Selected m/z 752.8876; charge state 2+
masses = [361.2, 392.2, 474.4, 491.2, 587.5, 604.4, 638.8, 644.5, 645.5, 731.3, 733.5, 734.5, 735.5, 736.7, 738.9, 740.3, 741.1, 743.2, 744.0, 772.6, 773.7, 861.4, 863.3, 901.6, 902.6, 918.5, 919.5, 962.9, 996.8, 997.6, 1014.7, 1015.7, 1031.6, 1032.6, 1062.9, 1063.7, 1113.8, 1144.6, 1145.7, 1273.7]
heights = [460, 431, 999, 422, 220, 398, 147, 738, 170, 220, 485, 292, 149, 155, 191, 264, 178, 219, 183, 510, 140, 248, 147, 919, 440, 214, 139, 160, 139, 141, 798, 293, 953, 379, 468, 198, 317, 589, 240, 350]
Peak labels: 361.2 is y3+ +EGR; 474.4 is y4+ +I; 587.5 is y5+ +I; 644.5 is y6+ +G; 772.6 is y7+ +Q; 901.6 is y8+ +E; 1014.7 is y9+ +L; 1113.8 is y10+ +V; 392.2 is b3+ +DLM[Dioxidation]; 491.2 is b4+ +V; 604.4 is b5+ +L; 733.5 is b6+ +E; 861.4 is b7+ +Q; 918.5 is b8+ +G; 1031.6 is b9+ +I; 1144.6 is b10+ +I; 1273.7 is b11+ +E; 997.6 is y9-NH3+; 645.5 is y6+ 13C; 734.5 is b6+ 13C; 773.7 is y7+ 13C; 902.6 is y8+ 13C; 919.5 is b8+ 13C; 1015.7 is y9+ 13C; 1032.6 is b9+ 13C; 1145.7 is b10+ 13C
Sequences that fit:
  DLM[Dioxidation]VLEQGIIEGR: 90%
Precursor error: +0.2 ppm
Bonds covered: 9 of 12

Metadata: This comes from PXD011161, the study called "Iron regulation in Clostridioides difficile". The sample is from Clostridioides difficile 050-P50-2011. Cells lysed by sonication in urea/thiourea/CHAPS buffer, acetone precipitation, SDS-PAGE with lanes cut into 10 slices, in-gel trypsin digestion; nanoLC (self-packed C18, 80 min acetic acid/acetonitrile gradient) on an Orbitrap Elite. Proteolytic enzyme: trypsin. Acquisition: CID on LTQ Orbitrap Elite. Fragment masses are of low resolution, good to about 0.5 m/z.